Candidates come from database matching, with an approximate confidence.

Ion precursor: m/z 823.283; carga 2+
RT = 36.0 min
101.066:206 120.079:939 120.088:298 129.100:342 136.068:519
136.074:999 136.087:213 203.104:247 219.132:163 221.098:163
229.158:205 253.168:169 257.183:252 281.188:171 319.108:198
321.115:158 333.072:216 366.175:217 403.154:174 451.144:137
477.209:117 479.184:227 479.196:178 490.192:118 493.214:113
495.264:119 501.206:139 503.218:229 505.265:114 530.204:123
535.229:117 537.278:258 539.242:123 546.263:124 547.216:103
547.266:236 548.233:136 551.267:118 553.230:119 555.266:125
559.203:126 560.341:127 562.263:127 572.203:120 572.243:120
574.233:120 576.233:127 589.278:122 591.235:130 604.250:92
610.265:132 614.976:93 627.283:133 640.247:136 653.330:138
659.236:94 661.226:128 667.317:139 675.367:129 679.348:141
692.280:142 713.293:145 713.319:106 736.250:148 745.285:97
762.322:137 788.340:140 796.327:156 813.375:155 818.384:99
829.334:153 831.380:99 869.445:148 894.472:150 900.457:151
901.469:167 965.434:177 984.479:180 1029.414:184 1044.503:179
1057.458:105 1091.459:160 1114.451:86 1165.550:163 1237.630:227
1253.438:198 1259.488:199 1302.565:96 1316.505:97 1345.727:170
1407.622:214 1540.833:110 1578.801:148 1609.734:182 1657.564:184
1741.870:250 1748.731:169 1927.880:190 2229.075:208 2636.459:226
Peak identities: none made
Top candidate: no peptide assigned

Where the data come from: The sample material stems from Homo sapiens. Sample details: run type: fraction series; strain: IHW09023; material: HLA-homozygous B lymphoblastoid cells; medium: RPMI with 15% fetal bovine serum and sodium pyruvate; extract: HLA-DQ-bound peptides (SPVL3 antibody affinity eluate); fraction: RP-HPLC fraction 27. The peptides were measured without protease digestion. Which instrument? TripleTOF 5600.